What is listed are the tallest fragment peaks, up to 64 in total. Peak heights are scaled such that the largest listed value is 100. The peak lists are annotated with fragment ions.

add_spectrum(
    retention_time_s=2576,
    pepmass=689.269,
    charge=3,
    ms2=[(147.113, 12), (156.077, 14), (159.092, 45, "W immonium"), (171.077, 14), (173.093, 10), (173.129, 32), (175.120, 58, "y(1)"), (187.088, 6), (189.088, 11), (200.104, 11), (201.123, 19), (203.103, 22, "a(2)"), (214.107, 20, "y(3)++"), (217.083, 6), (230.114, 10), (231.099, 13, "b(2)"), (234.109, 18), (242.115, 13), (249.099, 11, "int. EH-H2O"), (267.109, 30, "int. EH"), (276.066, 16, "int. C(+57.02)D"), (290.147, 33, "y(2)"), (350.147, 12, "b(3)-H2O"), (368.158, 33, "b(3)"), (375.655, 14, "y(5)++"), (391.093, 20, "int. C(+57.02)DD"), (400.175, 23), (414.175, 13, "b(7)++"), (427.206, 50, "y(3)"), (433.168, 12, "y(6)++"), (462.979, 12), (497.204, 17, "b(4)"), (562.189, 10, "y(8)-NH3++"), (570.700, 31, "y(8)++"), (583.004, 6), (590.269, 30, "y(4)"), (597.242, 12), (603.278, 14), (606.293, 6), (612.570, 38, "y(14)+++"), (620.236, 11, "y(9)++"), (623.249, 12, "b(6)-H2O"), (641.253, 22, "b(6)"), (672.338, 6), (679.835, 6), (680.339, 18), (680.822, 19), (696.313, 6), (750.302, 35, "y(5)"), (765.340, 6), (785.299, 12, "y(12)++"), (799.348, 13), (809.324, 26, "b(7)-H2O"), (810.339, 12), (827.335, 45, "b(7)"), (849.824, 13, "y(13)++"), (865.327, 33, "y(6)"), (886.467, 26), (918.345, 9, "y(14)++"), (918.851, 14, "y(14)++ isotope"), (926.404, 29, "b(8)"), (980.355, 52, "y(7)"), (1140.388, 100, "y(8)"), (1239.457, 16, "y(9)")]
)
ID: TEHEGSWVC(+57.02)DDC(+57.02)YHDR
Probability: 0.99
Modified residues: carbamidomethylation on C9 and carbamidomethylation on C12
Chemical formula: C84H116N26O32S2
Calculated monoisotopic mass: 2064.7690 Da
Backbone bonds with an ion: 13 of 15
Cleavage: one end was not made by the enzyme
Order not shown by the fragments: T1-E2, G5-S6

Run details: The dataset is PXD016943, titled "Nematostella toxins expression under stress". Derived from Nematostella vectensis. The proteins underwent trypsin digestion. Acquisition: HCD on Q Exactive.